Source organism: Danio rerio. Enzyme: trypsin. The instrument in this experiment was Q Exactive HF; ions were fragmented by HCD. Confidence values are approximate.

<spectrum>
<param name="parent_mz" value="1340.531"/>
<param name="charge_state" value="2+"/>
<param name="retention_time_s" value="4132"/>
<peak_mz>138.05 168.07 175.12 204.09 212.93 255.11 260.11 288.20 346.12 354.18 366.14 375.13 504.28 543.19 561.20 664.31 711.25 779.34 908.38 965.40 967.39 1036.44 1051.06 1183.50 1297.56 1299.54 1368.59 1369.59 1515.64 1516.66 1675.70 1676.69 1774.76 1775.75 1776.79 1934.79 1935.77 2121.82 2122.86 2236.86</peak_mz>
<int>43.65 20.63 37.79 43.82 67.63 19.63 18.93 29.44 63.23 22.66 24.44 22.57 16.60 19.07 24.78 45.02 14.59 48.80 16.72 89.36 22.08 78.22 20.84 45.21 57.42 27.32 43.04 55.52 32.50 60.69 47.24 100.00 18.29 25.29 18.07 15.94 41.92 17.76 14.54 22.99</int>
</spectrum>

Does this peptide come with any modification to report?
Modified: yes (carbamidomethylation on C3, carbamidomethylation on C8, carbamidomethylation on C10 and carbamidomethylation on C19).

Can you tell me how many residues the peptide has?
The peptide is 23 residues long.

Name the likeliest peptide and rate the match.
GQC[Carbamidomethyl]VDGEC[Carbamidomethyl]VC[Carbamidomethyl]FANFAGEDC[Carbamidomethyl]SELR (confidence 99%)

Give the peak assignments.
175.12 → y1
260.11 → int C[Carbamidomethyl]V
288.20 → y2
346.12 → b3
375.13 → int C[Carbamidomethyl]VD
504.28 → y4
543.19 → b5-17
664.31 → y5
779.34 → y6
908.38 → y7
965.40 → y8
1036.44 → y9
1183.50 → y10
1297.56 → y11
1368.59 → y12
1369.59 → y12 13C
1515.64 → y13
1675.70 → y14
1774.76 → y15
1775.75 → y15 13C
1934.79 → y16

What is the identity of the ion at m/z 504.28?
You are looking at y4 at m/z 504.28, which corresponds to the last 4 residues (SELR), charge 1+.